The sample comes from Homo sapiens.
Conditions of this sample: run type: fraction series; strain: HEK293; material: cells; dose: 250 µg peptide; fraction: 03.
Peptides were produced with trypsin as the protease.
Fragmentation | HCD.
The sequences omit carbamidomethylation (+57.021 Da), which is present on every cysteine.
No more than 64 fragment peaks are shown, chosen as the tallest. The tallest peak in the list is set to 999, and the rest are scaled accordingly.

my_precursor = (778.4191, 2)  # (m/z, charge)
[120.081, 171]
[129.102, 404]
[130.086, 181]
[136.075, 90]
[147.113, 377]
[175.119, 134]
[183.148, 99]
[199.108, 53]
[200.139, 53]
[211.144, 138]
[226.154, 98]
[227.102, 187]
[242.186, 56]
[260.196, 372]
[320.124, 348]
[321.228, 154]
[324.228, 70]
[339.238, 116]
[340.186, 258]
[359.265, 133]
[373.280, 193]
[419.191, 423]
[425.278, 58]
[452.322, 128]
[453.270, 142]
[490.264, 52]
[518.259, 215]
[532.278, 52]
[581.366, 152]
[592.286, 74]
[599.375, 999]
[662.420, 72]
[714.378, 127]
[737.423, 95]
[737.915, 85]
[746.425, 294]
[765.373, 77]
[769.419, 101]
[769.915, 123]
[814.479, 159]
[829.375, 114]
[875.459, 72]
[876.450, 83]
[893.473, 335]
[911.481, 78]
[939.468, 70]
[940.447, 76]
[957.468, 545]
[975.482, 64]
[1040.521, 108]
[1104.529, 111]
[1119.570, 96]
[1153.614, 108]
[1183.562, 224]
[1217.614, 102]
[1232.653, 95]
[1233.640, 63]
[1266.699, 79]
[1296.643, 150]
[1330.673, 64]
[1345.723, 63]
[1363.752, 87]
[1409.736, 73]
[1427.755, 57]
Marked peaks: 147.11 y1 +K | 260.20 y2 +L | 373.28 y3 +L | 599.38 y5 +PE | 975.48 y8 +M[Oxidation]ND | 1104.53 y9 +E | 1217.61 y10 +L | 1427.76 y12 +PL | 714.38 y12^2+ | 226.15 b2 +KP | 339.24 b3 +L | 452.32 b4 +L | 581.37 b5 +E | 957.47 b8 +M[Oxidation]ND | 1183.56 b10 +PE | 592.29 b10^2+ | 1296.64 b11 +L | 1409.74 b12 +L | 129.10 y1-18 | 130.09 y1-17 | 242.19 y2-18 | 911.48 y8-64 | 1040.52 y9-64 | 1153.61 y10-64 | 1266.70 y11-64 | 1363.75 y12-64 | 321.23 b3-18 | 893.47 b8-64 | 939.47 b8-18 | 940.45 b8-17 | 1119.57 b10-64 | 1232.65 b11-64 | 746.43 precursor-64^2+ | 769.42 precursor-18^2+ | 769.92 precursor-17^2+ | 183.15 internal PL-28 | 199.11 internal PE-28 | 211.14 internal PL | 227.10 internal PE | 324.23 internal PLL | 340.19 internal PEL | 453.27 internal PLLE
Peptide call: KPLLEM[Oxidation]NDPELLK
Est. probability: 99%
Mods: oxidation on M6
Calculated monoisotopic mass: 1554.8327 Da
Error: -5.8 ppm
Matched intensity: 73%
Bond coverage: 9 of 12
Organism: Homo sapiens